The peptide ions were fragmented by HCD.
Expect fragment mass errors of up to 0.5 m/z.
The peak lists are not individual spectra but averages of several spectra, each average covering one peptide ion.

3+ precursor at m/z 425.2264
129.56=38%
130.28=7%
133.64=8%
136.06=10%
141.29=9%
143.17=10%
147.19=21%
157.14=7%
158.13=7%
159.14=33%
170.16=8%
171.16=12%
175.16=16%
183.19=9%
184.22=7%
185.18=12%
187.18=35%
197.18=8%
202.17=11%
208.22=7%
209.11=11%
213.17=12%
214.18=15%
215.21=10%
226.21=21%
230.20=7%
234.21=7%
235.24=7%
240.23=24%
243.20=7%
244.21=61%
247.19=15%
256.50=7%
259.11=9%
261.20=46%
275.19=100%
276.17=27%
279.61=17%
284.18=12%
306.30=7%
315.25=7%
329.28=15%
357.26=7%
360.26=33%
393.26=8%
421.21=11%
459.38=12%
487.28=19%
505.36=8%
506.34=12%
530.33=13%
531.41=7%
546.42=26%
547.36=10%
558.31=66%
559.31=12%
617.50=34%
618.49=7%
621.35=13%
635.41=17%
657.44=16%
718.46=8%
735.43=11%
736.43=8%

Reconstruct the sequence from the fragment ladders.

A neutral mass of 1272.657 Da follows from the precursor at m/z 425.2264 with charge 3+.

y ladder as read from the C-terminus, with water plus a proton (19.018) as the base:
y1 147.19: +128.17 = K/Q
y2 261.20: +114.01 = N
y3 360.26: +99.06 = V
y4 459.38: +99.12 = V
y5 546.42: +87.04 = S
y6 617.50: +71.08 = A
Remaining mass between the last y ion and MH+: 656.16 = an unassigned stretch

The b series is read from the N-terminus and starts from a proton (1.007):
b2 275.19: +274.18 = a mass that would fit H + H
b4 487.28: +212.09 = perhaps D + P, or L/I + V (order unknown)
b5 558.31: +71.03 = A
b6 657.44: +99.13 = V

What the steps support is <gap 274.18><gap 212.09>AVASVVN(K/Q); they leave the rest open.

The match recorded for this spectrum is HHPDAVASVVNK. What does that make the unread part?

The gap of 274.18 is HH, calculated 274.118.
The gap of 212.09 is PD, calculated 212.080.
The peptide's calculated mass is 1272.657 Da.

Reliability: 0.99
Marked peaks:
y1	147.19
y2	261.20
y3	360.26
y4	459.38
y4++	230.20
y5	546.42
y6	617.50
b2	275.19
b4	487.28
b5	558.31
b6	657.44
b6++	329.28
y2-H2O	243.20
a2	247.19
a5	530.33
b4++ or y2-NH3	244.21
y5 13C	547.36
b5 13C	559.31
y6 13C	618.49